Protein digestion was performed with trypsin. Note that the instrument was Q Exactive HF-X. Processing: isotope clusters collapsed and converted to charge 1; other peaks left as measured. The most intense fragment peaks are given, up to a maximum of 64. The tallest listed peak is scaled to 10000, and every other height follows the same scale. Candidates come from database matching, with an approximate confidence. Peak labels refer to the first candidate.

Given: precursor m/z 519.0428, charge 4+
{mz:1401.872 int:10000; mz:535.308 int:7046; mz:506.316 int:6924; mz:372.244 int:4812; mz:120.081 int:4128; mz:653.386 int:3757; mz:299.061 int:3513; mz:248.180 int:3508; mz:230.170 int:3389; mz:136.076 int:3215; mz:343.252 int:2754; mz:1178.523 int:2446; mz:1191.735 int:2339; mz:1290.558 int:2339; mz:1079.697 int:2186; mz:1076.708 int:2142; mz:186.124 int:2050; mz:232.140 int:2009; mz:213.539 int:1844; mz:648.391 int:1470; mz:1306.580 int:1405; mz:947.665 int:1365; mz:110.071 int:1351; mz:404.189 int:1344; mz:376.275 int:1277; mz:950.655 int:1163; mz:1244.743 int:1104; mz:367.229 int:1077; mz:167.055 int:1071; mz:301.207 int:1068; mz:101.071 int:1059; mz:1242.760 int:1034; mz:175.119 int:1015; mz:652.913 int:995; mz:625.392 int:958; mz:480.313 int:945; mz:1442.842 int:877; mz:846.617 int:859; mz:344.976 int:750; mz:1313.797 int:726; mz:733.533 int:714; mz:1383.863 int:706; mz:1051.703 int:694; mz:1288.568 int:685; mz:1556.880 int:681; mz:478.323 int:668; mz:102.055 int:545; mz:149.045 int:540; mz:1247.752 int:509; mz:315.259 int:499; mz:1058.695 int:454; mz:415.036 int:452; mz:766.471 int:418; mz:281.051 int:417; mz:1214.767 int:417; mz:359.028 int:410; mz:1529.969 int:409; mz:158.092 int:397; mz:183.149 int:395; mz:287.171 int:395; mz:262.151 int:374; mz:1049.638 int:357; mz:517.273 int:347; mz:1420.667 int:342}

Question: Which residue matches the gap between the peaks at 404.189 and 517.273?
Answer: The two peaks differ by 113.084; this matches leucine or isoleucine (L/I), residue mass 113.084.

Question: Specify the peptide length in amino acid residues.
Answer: Its length is 14 residues.

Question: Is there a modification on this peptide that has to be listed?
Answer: Yes. What should be reported: a TMT 6/10/11-plex tag on the N-terminus and a TMT 6/10/11-plex tag on K4.

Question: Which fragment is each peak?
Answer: {"y1": 175.119, "y2": 232.140, "y4": 404.189, "y5": 517.273, "b1": 367.229, "b2": 480.313, "b4": 950.655, "b5": 1079.697, "b6": 1242.760, "b7": 1313.797, "b8": 1442.842, "b9": 1556.880, "y1-NH3": 158.092, "b7-H2O++": 648.391, "a5": 1051.703, "a6": 1214.767, "E immonium": 102.055, "H immonium": 110.071, "Y immonium": 136.076, "cleaved tag": 230.170}

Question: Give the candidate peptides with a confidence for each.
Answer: [+229.1629]-HIIK[+229.1629]EYAENIGDGR, near certain

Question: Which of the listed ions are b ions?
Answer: b1, b2, b4, b5, b6, b7, b8 and b9.

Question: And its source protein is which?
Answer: Beta-catenin-like protein 1 (CTNNBL1, Q8WYA6), residues 531 to 544.

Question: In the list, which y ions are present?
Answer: y1, y2, y4 and y5.

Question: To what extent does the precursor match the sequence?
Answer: Calculated m/z 519.0428 implies an error of 0.0 ppm.